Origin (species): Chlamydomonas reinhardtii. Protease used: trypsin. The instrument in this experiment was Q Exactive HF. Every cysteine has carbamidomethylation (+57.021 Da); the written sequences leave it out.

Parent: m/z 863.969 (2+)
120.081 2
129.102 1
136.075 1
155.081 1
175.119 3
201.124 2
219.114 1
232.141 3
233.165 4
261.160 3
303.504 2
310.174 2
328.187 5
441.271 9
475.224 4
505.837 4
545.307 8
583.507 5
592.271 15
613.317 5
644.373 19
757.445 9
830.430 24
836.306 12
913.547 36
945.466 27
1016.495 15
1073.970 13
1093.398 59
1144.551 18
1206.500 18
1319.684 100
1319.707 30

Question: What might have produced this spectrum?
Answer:
1. FIFPDGHGVIVLAEGR (secure)

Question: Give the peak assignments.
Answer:
ion	m/z
y1	175.119
y2	232.141
y5	545.307
y6	644.373
y9	913.547
y13	1319.707
b2	261.160
a2	233.165
immonium F	120.081

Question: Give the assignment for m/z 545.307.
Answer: The peak at m/z 545.307 belongs to y5, i.e. the last 5 residues (LAEGR), charge 1+.

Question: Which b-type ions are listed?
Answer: b2.

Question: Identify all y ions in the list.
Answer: y1, y2, y5, y6, y9 and y13.